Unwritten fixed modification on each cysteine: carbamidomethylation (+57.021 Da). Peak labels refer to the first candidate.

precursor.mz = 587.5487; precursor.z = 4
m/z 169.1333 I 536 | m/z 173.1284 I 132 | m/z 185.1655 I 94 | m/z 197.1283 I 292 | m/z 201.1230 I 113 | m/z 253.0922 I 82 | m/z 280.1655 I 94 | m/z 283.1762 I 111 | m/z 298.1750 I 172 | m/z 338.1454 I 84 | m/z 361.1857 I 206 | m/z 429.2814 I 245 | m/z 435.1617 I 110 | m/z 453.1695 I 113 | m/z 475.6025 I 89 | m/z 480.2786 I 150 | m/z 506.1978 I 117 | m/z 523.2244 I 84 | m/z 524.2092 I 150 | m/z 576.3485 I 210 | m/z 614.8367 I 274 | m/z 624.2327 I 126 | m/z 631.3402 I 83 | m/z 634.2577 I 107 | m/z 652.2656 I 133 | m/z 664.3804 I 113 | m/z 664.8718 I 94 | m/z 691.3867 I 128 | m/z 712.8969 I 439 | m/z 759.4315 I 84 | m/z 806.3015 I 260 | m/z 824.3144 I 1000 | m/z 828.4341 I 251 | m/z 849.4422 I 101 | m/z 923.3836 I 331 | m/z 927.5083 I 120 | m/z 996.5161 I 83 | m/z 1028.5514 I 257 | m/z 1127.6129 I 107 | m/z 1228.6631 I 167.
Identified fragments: 824.3144 b8, 169.1333 internal VP-CO, 712.8969 y13 2+, 923.3836 b9, 197.1283 internal VP, 614.8367 y11 2+, 806.3015 b8-H2O, 1028.5514 y9, 828.4341 y7, 429.2814 y4, 576.3485 y5, 298.1750 internal PVT, 1228.6631 y11, 524.2092 b5, 652.2656 b6, 173.1284 internal VT-CO, 927.5083 y8, 506.1978 b5-H2O, 201.1230 internal VT, 453.1695 b4, 283.1762 internal PGK, 435.1617 b4-H2O, 634.2577 b6-H2O, 1127.6129 y10, 280.1655 y5-NH3 2+, 475.6025 y13 3+, 338.1454 b3, 996.5161 y19-H2O 2+, 253.0922 internal HD
Likeliest peptide: EAHDAQGDVPVTVTVHDFPGKK - very strong, 99%
Chemical formula: C103H159N29O34; Calculated mass: 2346.1604 Da; Precursor mass error: +2.2 ppm; Bonds covered: 13 of 21; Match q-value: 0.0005; Protein: Complement C3 (C3, P01024); Position in protein: 45-66; Taxon: Homo sapiens; Stretches of unproven order: E1-H3, G7-D8, P10-V11, H16-D17, P19-K22

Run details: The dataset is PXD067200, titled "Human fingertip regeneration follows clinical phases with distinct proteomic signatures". Sample species: Homo sapiens. enzyme=trypsin. For these measurements the instrument was Q Exactive HF.